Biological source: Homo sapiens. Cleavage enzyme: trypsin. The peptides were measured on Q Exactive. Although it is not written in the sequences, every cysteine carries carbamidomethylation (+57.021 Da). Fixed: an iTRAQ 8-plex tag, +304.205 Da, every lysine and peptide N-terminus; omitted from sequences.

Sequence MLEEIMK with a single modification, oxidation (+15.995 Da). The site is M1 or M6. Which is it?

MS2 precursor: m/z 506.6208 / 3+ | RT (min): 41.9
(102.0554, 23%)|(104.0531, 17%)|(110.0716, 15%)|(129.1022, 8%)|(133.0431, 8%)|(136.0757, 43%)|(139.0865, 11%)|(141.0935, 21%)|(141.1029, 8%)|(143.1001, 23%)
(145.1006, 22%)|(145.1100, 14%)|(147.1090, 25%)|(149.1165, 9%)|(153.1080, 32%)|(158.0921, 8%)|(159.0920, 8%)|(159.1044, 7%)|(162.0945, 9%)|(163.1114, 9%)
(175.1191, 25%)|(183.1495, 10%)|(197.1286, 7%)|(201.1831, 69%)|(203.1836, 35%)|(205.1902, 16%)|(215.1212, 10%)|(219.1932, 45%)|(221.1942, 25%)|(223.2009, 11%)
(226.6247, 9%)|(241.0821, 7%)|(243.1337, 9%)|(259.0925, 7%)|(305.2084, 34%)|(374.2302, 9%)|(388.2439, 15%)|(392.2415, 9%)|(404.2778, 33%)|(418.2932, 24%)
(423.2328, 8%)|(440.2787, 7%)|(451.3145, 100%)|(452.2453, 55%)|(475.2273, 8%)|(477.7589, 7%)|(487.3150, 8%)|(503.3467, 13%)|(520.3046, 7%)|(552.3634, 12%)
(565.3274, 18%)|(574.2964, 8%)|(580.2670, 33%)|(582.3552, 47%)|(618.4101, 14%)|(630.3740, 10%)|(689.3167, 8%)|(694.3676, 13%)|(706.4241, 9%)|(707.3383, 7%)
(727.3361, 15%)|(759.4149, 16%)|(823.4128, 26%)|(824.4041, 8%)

M1 bears the modification, and the peptide is M(+15.99)LEEIMK. The site that agrees with b1 at 452.2453, y2 at 582.3552 and b4 at 823.4128 is M1 and not M6.

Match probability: 0.99
Matched peaks: 451.3145 is y1, 452.2453 is b1, 582.3552 is y2, 305.2084 is cleaved tag, 823.4128 is b4, 102.0554 is imm E, 565.3274 is b2, 104.0531 is imm M, 759.4149 is b4-CH4SO, 694.3676 is b3, 630.3740 is b3-CH4SO